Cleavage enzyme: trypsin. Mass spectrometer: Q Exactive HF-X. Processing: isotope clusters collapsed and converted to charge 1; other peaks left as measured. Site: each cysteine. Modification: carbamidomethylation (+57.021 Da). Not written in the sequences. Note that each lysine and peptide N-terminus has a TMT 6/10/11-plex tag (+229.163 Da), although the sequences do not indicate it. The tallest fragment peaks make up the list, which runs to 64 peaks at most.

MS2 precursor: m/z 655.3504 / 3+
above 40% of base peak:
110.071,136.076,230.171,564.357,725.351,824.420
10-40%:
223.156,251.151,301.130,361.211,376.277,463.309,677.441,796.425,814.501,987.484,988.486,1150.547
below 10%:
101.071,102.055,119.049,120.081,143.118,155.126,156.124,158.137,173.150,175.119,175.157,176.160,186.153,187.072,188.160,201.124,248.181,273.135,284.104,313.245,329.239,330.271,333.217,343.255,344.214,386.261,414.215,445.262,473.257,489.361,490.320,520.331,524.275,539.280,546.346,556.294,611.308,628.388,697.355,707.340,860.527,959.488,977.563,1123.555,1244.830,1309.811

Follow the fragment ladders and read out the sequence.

Neutral mass 1963.029 Da (precursor m/z 655.3504, 3+).

y ions read from the C-terminal end; the starting point is water plus a proton (19.018):
y1 376.277: +357.259 = K(+229.16)
y2 463.309: +87.032 = S
y3 564.357: +101.048 = T
y4 677.441: +113.084 = L/I
y5 814.501: +137.060 = H
y6 977.563: +163.062 = Y
Interval from the last y ion to the full peptide (MH+): 986.47 = residues not identified by this step

For the b series, read from the N-terminus and start from a proton (1.007):
b1 361.211: +360.204 = M with the terminal +229.16
b2 524.275: +163.064 = Y
b3 611.308: +87.033 = S
b4 725.351: +114.043 = N
b5 824.420: +99.069 = V
b6 987.484: +163.064 = Y
b7 1150.547: +163.063 = Y

Sequence matched: MYSNVYYHITSK (theoretical mass 1963.028 Da). The ladders do not distinguish L from I.

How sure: 0.99
Assignments:
imm. H 110.071
imm. Y 136.076
y2-H2O++ 223.156
intact tag 230.171
HI internal 251.151
YH-CO internal 273.135
YH internal 301.130
a1+ 333.217
b1+ 361.211
y1+ 376.277
YHI internal 414.215
y2+ 463.309
b2+ 524.275
y3-H2O+ 546.346
y3+ 564.357
b3+ 611.308
y4+ 677.441
a4+ 697.355
b4-H2O+ 707.340
b4+ 725.351
a5+ 796.425
y5+ 814.501
b5+ 824.420
a6+ 959.488
y6+ 977.563
b6+ 987.484
b7+ 1150.547